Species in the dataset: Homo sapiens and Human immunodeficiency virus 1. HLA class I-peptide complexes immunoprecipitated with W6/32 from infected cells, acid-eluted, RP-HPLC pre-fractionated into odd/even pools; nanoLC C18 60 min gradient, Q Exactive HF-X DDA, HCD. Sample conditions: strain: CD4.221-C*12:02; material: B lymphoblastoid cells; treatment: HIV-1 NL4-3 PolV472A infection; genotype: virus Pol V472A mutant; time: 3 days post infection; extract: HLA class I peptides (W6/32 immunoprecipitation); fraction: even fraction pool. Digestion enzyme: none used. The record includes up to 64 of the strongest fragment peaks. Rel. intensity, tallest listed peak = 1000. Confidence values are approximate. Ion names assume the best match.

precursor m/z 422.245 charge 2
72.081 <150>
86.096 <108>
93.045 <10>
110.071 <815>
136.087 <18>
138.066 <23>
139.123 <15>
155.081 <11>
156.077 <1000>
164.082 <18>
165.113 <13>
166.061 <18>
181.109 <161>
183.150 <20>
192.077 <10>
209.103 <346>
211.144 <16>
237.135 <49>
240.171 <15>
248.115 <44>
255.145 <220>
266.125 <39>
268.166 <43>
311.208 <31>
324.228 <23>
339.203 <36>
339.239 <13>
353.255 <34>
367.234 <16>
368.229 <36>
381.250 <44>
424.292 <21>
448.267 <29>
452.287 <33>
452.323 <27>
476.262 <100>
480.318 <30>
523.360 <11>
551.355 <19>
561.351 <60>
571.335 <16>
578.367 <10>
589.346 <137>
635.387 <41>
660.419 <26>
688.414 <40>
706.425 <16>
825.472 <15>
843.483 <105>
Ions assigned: y1 156.077, y2 255.145, y3 368.229, y5 578.367, y6 635.387, y7 706.425, b2 209.103, b3 266.125, b5 476.262, b6 589.346, b7 688.414, y1-18 138.066, y2-18 237.135, b3-18 248.115, b6-18 571.335, a2 181.109, a5 448.267, a6 561.351, a7 660.419, p 843.483, int(GP) 155.081, int(PI-28) 183.150, int(PI) 211.144, int(GPI) 268.166, int(PII) 324.228, int(AGPI) 339.203, int(GPII) 381.250, immonium V 72.081, immonium L/I 86.096, immonium H 110.071
Ranked matches:
* HAGPIIVH, probability 0.99
Modified residues: none
Chemical formula: C39H62N12O9
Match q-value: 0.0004
Taxon: Homo sapiens
Neutral mass: 842.475 Da